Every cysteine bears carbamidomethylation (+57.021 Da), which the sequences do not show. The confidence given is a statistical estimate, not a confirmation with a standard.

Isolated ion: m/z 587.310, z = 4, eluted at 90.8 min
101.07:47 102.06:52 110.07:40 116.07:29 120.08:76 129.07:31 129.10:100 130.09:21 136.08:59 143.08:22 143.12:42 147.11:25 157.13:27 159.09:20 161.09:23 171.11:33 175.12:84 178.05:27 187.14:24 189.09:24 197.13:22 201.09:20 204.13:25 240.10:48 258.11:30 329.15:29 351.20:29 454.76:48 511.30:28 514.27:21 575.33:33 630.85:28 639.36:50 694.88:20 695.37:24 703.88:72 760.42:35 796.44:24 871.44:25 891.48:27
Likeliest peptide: VAEQAQEALEQQLPTLRHER
Chance of being right: 0.90
Calculated monoisotopic mass: 2345.2088 Da
From protein: Rootletin (CROCC, Q5TZA2)
Location: 810-829
Protein's organism: Homo sapiens
Observed mass: 2345.211 Da
Residues whose order the peaks leave open: V1-A2, E3-A8, P14-E19
Peaks accounted for: 101.07 -> Imm-Q | 102.06 -> Imm-E | 110.07 -> Imm-H | 143.12 -> a2 | 171.11 -> b2 | 175.12 -> y1 | 329.15 -> internal AEQ | 454.76 -> y7 2+ | 511.30 -> y8 2+ | 575.33 -> y9 2+ | 630.85 -> y10-NH3 2+ | 639.36 -> y10 2+ | 694.88 -> y11-H2O 2+ | 695.37 -> y11-NH3 2+ | 703.88 -> y11 2+ | 760.42 -> y12 2+ | 891.48 -> y7-NH3

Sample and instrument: The sample is from Homo sapiens. Digestion enzyme: trypsin. Precursor fragmentation: HCD.